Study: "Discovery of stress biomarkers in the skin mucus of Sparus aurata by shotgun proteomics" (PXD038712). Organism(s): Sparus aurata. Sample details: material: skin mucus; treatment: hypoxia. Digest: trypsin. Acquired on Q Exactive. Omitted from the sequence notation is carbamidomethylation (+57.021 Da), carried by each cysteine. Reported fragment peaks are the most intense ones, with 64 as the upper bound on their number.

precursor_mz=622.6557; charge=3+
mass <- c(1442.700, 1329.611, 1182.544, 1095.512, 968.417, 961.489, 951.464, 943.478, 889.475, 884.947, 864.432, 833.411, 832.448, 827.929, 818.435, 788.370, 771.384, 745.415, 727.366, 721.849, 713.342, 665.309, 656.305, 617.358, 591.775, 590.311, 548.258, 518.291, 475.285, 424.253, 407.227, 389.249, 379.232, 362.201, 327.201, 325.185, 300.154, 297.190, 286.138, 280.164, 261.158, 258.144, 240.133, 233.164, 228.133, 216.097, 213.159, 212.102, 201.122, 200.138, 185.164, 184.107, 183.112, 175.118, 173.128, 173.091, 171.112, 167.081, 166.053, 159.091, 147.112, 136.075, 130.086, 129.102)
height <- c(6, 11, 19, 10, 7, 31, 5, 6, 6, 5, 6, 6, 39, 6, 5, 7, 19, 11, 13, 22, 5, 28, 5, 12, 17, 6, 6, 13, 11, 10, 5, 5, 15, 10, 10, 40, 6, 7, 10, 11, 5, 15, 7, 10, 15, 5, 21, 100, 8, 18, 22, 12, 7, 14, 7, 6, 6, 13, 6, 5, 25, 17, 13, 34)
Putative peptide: PNIVLFSGSSHHDLSQK, 99%
PTMs: none | Chemical formula: C82H128N24O26 | Calculated mass: 1864.9432 Da | Share of listed intensity explained: 70% | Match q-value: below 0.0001 | Species: Sparus aurata
Assignments: y1 = 147.112, y3 = 362.201, y4 = 475.285, y5 = 590.311, y6 = 727.366, y7 = 864.432, y8 = 951.464, y10 = 1095.512, y10^2+ = 548.258, y11 = 1182.544, y11^2+ = 591.775, y12 = 1329.611, y12^2+ = 665.309, y13 = 1442.700, y13^2+ = 721.849, y14^2+ = 771.384, y15^2+ = 827.929, y16^2+ = 884.947, b2 = 212.102, b3 = 325.185, b4 = 424.253, y1-18 = 129.102, y1-17 = 130.086, y2-17 = 258.144, y3-17^2+ = 173.091, y12-18^2+ = 656.305, y13-17^2+ = 713.342, b4-17 = 407.227, a2 = 184.107, a3 = 297.190, internal LS-28 = 173.128, internal LS-18 = 183.112, internal IV-28 = 185.164, internal NI-28 = 200.138, internal LS = 201.122, internal IV = 213.159, internal SQ = 216.097, internal NI = 228.133, internal LF-28 = 233.164, internal LF = 261.158, internal NIV = 327.201